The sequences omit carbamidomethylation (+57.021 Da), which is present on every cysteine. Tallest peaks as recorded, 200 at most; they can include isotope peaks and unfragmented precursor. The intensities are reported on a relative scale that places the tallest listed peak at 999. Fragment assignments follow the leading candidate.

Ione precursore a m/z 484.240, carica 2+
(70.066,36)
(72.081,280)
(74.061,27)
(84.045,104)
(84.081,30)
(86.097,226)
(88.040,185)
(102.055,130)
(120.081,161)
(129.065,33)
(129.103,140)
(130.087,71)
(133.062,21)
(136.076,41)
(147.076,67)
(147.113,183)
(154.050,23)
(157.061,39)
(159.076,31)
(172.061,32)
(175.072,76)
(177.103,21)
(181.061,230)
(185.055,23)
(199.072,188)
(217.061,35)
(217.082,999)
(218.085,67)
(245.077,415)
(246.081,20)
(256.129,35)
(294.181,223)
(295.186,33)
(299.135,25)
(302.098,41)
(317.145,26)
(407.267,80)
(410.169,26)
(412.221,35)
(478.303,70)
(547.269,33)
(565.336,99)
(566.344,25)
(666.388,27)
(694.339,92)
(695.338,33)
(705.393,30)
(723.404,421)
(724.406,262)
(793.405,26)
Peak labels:
y1: 147.113
y2: 294.181
y3: 407.267
y4: 478.303
y5: 565.336
y6: 666.388
y7: 723.404
b2: 245.077
b3: 302.098
y1-18: 129.103
y1-17: 130.087
y7-18: 705.393
a1: 88.040
a2: 217.082
internal GT: 159.076
internal GTSA: 317.145
T immonium: 74.061
E-18 immonium: 84.045
K-17 immonium: 84.081
L/I immonium: 86.097
E immonium: 102.055
F immonium: 120.081
a2 M+1: 218.085
b2 M+1: 246.081
y2 M+1: 295.186
y5 M+1: 566.344
y7 M+1: 724.406
Match: DEGTSALFK (prob. 0.99)
Modified residues: none
Formula: C42H66N10O16
Calculated mass: 966.4658 Da
Share of listed intensity explained: 74%
Backbone bonds with an ion: 7 of 8
Precursor neutral mass: 966.465 Da
Residues the ladder does not order: D1-E2

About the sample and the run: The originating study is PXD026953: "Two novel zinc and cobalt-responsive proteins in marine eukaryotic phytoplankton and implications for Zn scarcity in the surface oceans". Recorded for this sample: organism: Thalassiosira pseudonana; strain: CCMP1335; material: whole cells; treatment: zinc added (no cobalt); time: log phase; medium: EDTA-buffered trace metal seawater medium. The peptides come from proteins digested with trypsin. For these measurements the instrument was Q Exactive.